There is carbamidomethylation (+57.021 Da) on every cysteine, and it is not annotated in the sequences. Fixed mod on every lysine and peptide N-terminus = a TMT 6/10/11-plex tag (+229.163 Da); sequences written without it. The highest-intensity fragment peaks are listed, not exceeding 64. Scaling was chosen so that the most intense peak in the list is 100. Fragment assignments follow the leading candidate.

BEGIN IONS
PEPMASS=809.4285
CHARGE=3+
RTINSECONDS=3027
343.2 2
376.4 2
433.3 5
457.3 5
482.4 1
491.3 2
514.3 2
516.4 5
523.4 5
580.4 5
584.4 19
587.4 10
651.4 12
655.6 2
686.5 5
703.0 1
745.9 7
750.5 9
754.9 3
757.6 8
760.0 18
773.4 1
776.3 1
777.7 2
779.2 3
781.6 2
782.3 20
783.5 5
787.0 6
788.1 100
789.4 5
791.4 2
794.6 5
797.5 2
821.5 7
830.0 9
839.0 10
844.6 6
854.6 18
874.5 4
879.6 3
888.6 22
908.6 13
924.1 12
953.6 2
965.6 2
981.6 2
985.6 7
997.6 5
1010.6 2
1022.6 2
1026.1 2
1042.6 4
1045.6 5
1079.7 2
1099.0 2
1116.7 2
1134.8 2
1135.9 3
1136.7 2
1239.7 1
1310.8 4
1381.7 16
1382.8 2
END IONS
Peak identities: y1 376.4, y2 433.3, y3 580.4, y4 651.4, y5 750.5, y6 821.5, y7 908.6, y8 1045.6, y8^2 523.4, y9 1116.7, y14^2 787.0, y19^2 985.6, y20^2 1042.6, b2 457.3, b7 854.6, b9 1022.6, b10 1079.7, b11 1239.7, b12 1310.8, b13 1381.7, b14^2 760.0, b16^2 839.0, b17^2 888.6, b18^2 924.1, b19^2 997.6, b15-H2O^2 794.6, b16-H2O^2 830.0, b17-H2O^2 879.6, b13 13C 1382.8
Assignment: LNPTGAAPAGCAAHSAVAM(+15.99)GK
Estimated confidence: 0.99
Other possibilities: none found
Calculated monoisotopic mass: 2425.2612 Da | Mass error: +1.0 ppm | Intensity explained: 48% | Bonds covered: 15 of 20 | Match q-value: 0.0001 | Protein match: Rab9 effector protein with kelch motifs (RABEPK, Q7Z6M1) | Protein positions: 233-253 | Taxon: Homo sapiens | Measured neutral mass: 2425.264 Da | Order taken from the database: P3-A7, P8-A9

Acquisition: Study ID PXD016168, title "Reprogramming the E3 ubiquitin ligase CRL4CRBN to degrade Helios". Species: Homo sapiens. Recorded for this sample: run type: fraction series; strain: Jurkat; material: cells; health: T-cell acute lymphoblastic leukemia cell line; time: 4 hours; tmt channels: vehicle (DMSO) x3, ALV1 1 µM, ALV2 1 µM; fraction: 8. For digestion, trypsin was used. MS/MS on Orbitrap Fusion Lumos, fragmentation by CID. Fragment m/z values are accurate only to about 0.5.